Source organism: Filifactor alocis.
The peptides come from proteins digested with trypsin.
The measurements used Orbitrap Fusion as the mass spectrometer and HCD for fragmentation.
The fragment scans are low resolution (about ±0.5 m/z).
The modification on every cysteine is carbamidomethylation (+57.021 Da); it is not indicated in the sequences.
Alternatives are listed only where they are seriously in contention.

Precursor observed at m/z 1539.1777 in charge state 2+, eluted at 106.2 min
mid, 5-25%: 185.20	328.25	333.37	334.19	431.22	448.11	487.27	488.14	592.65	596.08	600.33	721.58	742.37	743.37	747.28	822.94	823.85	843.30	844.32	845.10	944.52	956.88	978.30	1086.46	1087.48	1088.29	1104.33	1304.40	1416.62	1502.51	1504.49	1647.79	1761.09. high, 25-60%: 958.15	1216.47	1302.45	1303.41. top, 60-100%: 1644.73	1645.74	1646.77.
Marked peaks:
- 333.37: y3 or b3
- 431.22: y4-NH3
- 448.11: y4
- 742.37: y6
- 747.28: b7
- 843.30: y7 or b8-NH3
- 958.15: y8
- 1086.46: y10 or b10-NH3
- 1302.45: y12
- 1502.51: y14
- 1644.73: b15-H2O
- 1645.74: b15-NH3
- 1646.77: b15-NH3 M+1
Ranking:
1) AFNGELDLNEDVEESISEGADTFFDGEK	highly likely
Modifications: none
Molecular formula: C132H193N31O54
Matched intensity: 50%
Backbone bonds with an ion: 6 of 27
Source protein: ATP-dependent zinc metalloprotease FtsH (ftsH, D6GSH1)
Location: 601-628
Organism: Filifactor alocis
Stretches of unproven order: A1-D7, L8-E14, S15-I16, S17-A20, D21-T22, D25-K28